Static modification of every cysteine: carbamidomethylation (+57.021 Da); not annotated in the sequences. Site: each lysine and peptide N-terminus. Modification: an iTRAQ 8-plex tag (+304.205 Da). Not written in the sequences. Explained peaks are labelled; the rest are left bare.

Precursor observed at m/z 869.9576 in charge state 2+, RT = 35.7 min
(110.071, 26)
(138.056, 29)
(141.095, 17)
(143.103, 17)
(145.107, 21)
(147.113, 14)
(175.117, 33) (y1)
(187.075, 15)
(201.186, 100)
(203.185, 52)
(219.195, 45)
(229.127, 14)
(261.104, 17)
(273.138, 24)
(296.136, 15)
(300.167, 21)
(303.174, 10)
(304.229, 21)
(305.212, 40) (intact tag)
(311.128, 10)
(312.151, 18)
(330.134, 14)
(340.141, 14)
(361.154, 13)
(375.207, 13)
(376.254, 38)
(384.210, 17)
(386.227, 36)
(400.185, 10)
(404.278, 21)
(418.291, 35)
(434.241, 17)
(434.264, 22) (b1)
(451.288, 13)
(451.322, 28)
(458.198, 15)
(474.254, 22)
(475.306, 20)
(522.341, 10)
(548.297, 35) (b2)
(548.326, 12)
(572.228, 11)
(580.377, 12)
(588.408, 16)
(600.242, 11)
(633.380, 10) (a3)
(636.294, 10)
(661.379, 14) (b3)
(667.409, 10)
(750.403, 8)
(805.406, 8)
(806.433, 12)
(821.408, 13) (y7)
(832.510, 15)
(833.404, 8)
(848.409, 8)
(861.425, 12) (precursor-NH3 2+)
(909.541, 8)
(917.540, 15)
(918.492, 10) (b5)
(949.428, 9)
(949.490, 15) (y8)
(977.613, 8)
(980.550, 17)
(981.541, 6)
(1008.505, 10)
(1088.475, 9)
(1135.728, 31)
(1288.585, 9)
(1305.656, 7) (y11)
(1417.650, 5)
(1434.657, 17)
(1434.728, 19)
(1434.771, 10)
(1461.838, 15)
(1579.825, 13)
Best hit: ENLEQAFEVAER
Assignment confidence: 0.90
Modifications: only the fixed ones; Molecular formula: C68[13C]7H119N20[15N]O26; Matched intensity: 15%; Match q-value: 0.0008; Source protein: Microtubule-actin cross-linking factor 1 (Macf1, D3ZHV2); Position in protein: 253-264; Protein's organism: Rattus norvegicus; Measured neutral mass: 1737.901 Da

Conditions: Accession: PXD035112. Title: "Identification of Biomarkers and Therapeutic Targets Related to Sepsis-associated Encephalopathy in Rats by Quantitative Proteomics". Origin (species): Rattus norvegicus. Experimental condition: strain: Sprague-Dawley; material: whole brain tissue; time: 24 h after surgery; mixed groups: cecal ligation and puncture sepsis and sham surgery. Enzymatic digestion was performed using trypsin. Note that the instrument was TripleTOF 5600.